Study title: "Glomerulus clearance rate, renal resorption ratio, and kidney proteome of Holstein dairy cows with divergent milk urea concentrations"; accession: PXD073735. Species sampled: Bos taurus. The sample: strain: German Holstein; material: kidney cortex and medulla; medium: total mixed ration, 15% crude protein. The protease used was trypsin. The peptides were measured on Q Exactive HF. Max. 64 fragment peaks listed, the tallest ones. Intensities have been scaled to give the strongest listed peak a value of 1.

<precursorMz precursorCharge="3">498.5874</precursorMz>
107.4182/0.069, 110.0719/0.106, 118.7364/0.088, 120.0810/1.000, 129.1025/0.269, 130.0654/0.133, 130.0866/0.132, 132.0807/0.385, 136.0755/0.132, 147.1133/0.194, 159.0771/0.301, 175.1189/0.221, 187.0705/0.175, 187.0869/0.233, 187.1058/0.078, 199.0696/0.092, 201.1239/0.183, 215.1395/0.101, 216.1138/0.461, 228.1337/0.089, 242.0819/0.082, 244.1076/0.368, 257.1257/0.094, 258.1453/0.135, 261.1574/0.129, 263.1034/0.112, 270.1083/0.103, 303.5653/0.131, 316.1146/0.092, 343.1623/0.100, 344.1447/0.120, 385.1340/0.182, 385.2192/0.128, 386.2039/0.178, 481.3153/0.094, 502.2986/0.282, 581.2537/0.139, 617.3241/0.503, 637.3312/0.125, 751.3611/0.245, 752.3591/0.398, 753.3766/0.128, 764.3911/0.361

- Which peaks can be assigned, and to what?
  147.1133 -> y1 +K, 502.2986 -> y4 +VQQ, 617.3241 -> y5 +D, 764.3911 -> y6 +F, 187.0705 -> b2 +DA, 316.1146 -> b3 +E, 129.1025 -> y1-H2O, 130.0866 -> y1-NH3, 258.1453 -> y2-NH3, 385.2192 -> y3-H2O, 386.2039 -> y3-NH3, 385.1340 -> b4-H2O, 159.0771 -> a2, 201.1239 -> int(SI), 215.1395 -> int(IT), 228.1337 -> int(VQ), 257.1257 -> int(QQ), 261.1574 -> int(LF), 263.1034 -> int(FD), 343.1623 -> int(DVQ), 120.0810 -> imm. F

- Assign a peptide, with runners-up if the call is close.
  {"DAESITLFDVQQK": 0.99}

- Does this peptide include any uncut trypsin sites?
  No, none.